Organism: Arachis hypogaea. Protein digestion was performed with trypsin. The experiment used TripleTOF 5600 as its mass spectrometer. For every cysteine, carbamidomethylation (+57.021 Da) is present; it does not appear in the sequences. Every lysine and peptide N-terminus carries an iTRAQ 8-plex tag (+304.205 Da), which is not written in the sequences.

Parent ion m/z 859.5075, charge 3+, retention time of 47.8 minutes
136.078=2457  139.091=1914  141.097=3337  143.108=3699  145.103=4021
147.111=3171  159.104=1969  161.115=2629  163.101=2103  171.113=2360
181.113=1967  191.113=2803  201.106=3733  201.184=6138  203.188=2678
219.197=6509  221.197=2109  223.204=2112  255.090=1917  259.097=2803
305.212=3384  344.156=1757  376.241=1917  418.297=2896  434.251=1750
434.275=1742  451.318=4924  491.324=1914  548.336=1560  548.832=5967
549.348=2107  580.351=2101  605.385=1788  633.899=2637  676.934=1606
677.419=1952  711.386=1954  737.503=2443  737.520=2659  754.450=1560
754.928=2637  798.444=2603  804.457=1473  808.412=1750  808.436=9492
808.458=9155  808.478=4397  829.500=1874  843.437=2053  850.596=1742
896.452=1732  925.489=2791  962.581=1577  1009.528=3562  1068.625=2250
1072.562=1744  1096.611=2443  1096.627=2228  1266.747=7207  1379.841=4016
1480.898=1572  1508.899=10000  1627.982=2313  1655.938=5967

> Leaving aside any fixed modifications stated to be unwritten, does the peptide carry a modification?
No modification to report.

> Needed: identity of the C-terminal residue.
Lysine, symbol K.

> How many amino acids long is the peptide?
Peptide length = 14 residues.

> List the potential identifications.
- KLMDLGLEFIPMEK: 99%

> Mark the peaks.
305.212,intact tag
451.318,y1
491.324,b3 2+
548.832,b4 2+
580.351,y2
605.385,b5 2+
633.899,b6 2+
737.520,b1
798.444,y11 2+
808.458,y4
850.596,b2
1068.625,y6
1266.747,b6
1379.841,b7
1480.898,a8
1508.899,b8
1627.982,a9
1655.938,b9

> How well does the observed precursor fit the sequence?
Referenced to the computed m/z of 859.5035, the error is +4.7 ppm.